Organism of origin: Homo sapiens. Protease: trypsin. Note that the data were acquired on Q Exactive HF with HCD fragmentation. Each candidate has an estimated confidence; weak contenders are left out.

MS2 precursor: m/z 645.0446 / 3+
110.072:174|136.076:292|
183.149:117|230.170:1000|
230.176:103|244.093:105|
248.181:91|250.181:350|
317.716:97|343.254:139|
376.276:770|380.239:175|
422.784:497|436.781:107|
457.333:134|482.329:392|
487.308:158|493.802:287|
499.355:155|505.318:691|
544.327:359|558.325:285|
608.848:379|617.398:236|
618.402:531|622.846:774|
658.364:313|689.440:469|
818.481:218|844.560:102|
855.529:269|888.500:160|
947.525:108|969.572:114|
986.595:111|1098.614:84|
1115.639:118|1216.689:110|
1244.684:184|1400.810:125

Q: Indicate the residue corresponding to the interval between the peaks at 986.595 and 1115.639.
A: They sit 129.044 apart, and that matches glutamate (E) (residue mass 129.043).

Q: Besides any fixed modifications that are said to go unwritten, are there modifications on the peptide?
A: Yes, the following: a TMT 6/10/11-plex tag on the N-terminus and a TMT 6/10/11-plex tag on K12.

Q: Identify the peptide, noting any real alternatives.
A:
* (tmt)-LRYPINEEALEK(tmt), probability 0.99

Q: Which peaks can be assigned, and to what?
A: 136.076 imm. Y; 230.170 tag ion; 244.093 internal-NE; 250.181 b2^2; 343.254 b1; 376.276 y1; 380.239 b4^2; 436.781 b5^2; 482.329 b2-17; 487.308 y2-18; 493.802 b6^2; 499.355 b2; 505.318 y2; 558.325 b7^2; 618.402 y3; 622.846 b8^2; 658.364 b9^2; 689.440 y4; 818.481 y5; 855.529 b5-17; 947.525 y6; 969.572 b6-17; 986.595 b6; 1098.614 b7-17; 1115.639 b7; 1216.689 a8; 1244.684 b8

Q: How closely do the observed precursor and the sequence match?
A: Error +1.7 ppm vs. calculated m/z 645.0435.

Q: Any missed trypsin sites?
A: The number of missed sites is 1: after R2.